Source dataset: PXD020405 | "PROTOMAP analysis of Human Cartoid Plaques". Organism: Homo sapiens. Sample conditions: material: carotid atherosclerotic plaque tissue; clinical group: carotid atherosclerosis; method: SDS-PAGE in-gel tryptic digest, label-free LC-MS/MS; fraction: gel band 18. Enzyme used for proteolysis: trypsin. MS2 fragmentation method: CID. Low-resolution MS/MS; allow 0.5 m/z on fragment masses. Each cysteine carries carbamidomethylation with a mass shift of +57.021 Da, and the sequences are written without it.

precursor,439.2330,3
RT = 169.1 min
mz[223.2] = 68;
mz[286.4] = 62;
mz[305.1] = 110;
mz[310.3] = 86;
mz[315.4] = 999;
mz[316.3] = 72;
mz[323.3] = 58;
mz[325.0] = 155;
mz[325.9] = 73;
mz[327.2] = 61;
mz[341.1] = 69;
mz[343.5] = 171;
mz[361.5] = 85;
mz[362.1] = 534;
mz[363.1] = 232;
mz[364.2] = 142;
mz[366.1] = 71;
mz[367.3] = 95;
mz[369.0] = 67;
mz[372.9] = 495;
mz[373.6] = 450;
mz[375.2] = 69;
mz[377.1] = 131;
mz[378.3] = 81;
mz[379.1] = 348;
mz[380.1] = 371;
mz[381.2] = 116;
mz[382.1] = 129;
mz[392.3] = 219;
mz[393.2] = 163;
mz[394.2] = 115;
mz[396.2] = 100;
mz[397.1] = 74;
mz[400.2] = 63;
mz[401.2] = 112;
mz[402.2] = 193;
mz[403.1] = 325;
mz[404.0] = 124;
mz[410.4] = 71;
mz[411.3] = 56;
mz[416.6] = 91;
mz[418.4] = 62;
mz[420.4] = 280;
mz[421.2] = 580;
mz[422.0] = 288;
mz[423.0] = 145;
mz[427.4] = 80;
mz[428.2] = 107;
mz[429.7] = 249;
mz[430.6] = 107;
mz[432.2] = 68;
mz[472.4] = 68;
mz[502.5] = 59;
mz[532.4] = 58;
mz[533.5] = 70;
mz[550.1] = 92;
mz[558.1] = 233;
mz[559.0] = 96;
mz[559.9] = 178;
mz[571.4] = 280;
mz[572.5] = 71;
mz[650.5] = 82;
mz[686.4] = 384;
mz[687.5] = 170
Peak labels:
416.6 y3
315.4 y5^2
380.1 y6^2
558.1 y9^2
372.9 b7^2
571.4 b10^2
Candidates:
#1 NSAREEGRQLR [85%]
Elemental formula: C51H90N22O19; Calculated mass: 1314.6753 Da; Mass error: +1.5 ppm; Intensity explained: 23%; Backbone bonds with an ion: 6 of 10; Order not shown by the fragments: N1-S2, A3-E5, Q9-L10